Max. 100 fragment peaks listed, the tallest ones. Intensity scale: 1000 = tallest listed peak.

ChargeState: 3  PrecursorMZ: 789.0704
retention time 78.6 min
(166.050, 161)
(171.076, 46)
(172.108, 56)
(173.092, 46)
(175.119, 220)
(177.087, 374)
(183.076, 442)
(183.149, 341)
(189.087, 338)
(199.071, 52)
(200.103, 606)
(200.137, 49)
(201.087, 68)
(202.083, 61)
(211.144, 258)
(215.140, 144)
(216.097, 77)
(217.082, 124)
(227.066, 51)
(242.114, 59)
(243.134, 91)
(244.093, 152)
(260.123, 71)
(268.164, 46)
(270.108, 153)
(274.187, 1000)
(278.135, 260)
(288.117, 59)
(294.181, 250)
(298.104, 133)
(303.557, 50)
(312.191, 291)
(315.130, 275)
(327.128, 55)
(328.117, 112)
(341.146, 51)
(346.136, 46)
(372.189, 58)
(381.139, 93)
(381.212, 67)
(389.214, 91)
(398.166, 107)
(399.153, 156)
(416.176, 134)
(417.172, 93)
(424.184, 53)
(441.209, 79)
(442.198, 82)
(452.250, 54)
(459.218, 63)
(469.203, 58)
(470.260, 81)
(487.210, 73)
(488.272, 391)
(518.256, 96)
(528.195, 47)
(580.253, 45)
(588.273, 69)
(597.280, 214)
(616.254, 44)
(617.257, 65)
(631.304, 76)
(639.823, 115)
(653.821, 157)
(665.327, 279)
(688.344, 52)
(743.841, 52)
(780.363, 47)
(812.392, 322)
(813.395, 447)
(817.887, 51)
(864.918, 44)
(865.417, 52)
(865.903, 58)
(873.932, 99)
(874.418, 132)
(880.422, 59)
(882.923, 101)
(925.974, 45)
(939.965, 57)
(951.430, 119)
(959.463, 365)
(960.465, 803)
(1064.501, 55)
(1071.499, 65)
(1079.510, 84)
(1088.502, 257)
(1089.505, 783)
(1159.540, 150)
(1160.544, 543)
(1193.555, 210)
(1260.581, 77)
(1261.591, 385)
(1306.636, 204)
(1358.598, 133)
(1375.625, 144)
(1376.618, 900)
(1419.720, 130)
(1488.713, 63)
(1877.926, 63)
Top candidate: LEGTNVHEAQNILSNSGLPITSA (firm)
Mods: none
Monoisotopic mass: 2364.1921 Da
Error: -1.2 ppm
Share of listed intensity explained: 17%
Backbone bonds with an ion: 11 of 22
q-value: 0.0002
Specificity: one end was not made by the enzyme
Order not fixed by the main ion series: L1-E2, G3-N5, V6-E8, A9-Q10, S14-G17, P19-I20, S22-A23
Identified fragments: 177.087 = y2 | 215.140 = a2 | 243.134 = b2 | 260.123 = y3-H2O | 278.135 = y3 | 470.260 = y5-H2O | 488.272 = y5 | 588.273 = b11-H2O++ | 597.280 = b11++ | 653.821 = b12++ | 874.418 = b17-NH3++ | 880.422 = b8 | 882.923 = b17++ | 925.974 = y18++ | 1079.510 = b10 | 1193.555 = b11 | 1306.636 = b12 | 1419.720 = b13 | 1877.926 = b18

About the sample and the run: Species: Bos taurus. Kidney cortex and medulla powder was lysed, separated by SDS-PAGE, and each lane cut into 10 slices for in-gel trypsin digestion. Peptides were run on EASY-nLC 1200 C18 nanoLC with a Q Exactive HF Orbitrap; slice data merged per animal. Sample conditions: strain: German Holstein; material: kidney cortex and medulla; medium: total mixed ration, 15% crude protein. Proteolytic enzyme: trypsin. Note that the instrument was Q Exactive HF.